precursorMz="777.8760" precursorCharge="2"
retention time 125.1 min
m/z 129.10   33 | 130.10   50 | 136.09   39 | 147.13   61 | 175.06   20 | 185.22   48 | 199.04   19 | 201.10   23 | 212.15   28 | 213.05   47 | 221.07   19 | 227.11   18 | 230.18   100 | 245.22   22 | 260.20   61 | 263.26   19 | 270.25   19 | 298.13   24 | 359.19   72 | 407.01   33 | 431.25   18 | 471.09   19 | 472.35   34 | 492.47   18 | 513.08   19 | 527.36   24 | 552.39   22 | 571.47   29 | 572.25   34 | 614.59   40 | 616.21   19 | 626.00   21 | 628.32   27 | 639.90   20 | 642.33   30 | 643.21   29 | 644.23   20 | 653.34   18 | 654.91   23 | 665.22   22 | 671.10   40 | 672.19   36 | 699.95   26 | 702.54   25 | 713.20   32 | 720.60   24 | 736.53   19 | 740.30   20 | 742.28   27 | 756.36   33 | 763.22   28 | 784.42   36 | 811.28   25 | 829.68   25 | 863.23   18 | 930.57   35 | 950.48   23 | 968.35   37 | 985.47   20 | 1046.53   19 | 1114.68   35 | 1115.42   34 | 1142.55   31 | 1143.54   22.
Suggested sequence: DNLS(+79.97)DTEEVIVIK
Conf.: confident
Modified residues: phosphorylation on S4 | Monoisotopic mass: 1553.7226 Da | Mass error: +9.6 ppm | Matched intensity: 38% | Order not fixed by the main ion series: L3-D5, T6-E8
Fragment assignments: 147.13 = y(1) +K; 260.20 = y(2) +I; 359.19 = y(3) +V; 472.35 = y(4) +I; 571.47 = y(5) +V; 930.57 = y(8) +TEE; 720.60 = y(12)^2+; 230.18 = b(2) +DN; 129.10 = y(1)-18; 130.10 = y(1)-17; 1114.68 = y(10)-98; 614.59 = y(11)-98^2+; 212.15 = b(2)-18; 213.05 = b(2)-17; 527.36 = b(5)-98; 628.32 = b(6)-98; 985.47 = b(9)-98

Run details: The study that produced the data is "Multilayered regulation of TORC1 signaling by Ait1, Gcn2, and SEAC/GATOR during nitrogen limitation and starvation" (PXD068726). The sample is from Saccharomyces cerevisiae. Proteolysis was carried out with trypsin. Tandem mass spectra were obtained on Orbitrap Fusion Lumos. Fragment tolerance: 0.5 m/z.